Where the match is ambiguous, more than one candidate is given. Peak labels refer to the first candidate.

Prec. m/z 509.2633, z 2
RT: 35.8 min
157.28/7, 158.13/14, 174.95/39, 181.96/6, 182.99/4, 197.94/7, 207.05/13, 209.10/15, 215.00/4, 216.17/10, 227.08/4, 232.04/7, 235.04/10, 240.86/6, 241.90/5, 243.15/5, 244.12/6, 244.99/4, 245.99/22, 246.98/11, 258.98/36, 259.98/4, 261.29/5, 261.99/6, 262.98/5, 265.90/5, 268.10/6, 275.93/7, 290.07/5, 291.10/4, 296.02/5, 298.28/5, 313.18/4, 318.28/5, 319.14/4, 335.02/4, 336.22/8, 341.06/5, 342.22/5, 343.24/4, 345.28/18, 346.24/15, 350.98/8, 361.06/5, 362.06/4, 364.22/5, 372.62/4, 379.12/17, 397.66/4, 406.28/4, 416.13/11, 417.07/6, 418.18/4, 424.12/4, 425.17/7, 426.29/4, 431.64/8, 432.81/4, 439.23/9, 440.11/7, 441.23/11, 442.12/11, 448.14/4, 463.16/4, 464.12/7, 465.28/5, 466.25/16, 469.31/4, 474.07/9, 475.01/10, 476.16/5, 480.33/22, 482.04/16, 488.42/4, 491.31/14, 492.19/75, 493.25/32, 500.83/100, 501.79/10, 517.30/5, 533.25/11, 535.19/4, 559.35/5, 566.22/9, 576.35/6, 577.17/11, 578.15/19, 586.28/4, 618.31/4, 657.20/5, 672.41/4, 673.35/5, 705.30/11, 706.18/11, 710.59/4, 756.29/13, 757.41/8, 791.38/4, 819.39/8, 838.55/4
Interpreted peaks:
mz,ion
174.95,y1+
245.99,y2+
345.28,y3+
416.13,y4+
442.12,b4+
705.30,y6+
425.17,b4-NH3+
181.96,b2-H2O+
296.02,b3-NH3+
313.18,b3+
424.12,b4-H2O+
Ranked matches:
  QAIEC(+57.02)AVAR, very strong
Calculated monoisotopic mass: 1016.5073 Da; Precursor error: +4.6 ppm; Bonds covered: 6 of 8; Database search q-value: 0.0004; Protein: Uncharacterized HTH-type transcriptional regulator YdfH (ydfH, P0ACM3); Organism: Escherichia coli; Measured neutral mass: 1016.512 Da; Order not fixed by the main ion series: Q1-I3

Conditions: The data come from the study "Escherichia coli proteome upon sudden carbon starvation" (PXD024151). The sample was prepared from Escherichia coli. Sample details: material: cells. The protein sample was treated with trypsin for digestion. Instrument: LTQ Orbitrap Elite (fragmentation by CID). MS2 resolution: low (0.5 m/z tolerance).